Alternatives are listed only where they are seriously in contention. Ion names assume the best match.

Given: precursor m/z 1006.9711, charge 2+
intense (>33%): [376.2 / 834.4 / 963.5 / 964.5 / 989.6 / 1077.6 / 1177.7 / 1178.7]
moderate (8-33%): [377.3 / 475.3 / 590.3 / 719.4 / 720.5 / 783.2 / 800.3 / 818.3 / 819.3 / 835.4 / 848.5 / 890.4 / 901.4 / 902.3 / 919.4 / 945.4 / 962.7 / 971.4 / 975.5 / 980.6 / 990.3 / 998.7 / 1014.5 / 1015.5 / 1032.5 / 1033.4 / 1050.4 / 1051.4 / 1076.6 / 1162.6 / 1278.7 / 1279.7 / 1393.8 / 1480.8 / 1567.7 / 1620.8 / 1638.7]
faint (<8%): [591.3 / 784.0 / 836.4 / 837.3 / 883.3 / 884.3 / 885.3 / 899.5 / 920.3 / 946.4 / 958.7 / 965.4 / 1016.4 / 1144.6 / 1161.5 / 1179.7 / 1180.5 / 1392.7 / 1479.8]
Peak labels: 376.2 (y1) | 377.3 (y1 13C) | 475.3 (y2) | 590.3 (y3) | 719.4 (y4) | 720.5 (y4 13C) | 818.3 (b8-H2O) | 834.4 (y5) | 835.4 (y5 13C) | 836.4 (b8) | 848.5 (y13++) | 919.4 (b9-H2O) | 945.4 (y6-H2O) | 963.5 (y6) | 1032.5 (b10-H2O) | 1033.4 (b10-NH3) | 1050.4 (b10) | 1076.6 (y7) | 1161.5 (b11-H2O) | 1162.6 (b11-NH3) | 1177.7 (y8) | 1278.7 (y9) | 1392.7 (y10) | 1479.8 (y11)
Sequences that fit:
1) ESTESSNTTIEDEDVK[TMT6plex] (prob. 99%)
Formula: C78[13C]4H134N19[15N]O38
Calculated monoisotopic mass: 2011.9272 Da
Mass error: +0.2 ppm
From protein: Calcium/calmodulin-dependent protein kinase type II subunit delta (CAMK2D, Q13557)
Position in protein: 329-344
Protein's organism: Homo sapiens
Residues the ladder does not order: E1-T3, E4-S5

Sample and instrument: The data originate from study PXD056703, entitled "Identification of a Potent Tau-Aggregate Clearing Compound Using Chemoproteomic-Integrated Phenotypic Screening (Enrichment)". organism=Homo sapiens. Sample details: strain: SH-SY5Y; material: cell lysate; extract: streptavidin enrichment of probe-labelled proteins. Peptides were generated by digestion with trypsin. Data were collected with CID fragmentation on Orbitrap Fusion Lumos. Fragments were measured at unit resolution, so match them within 0.5 m/z.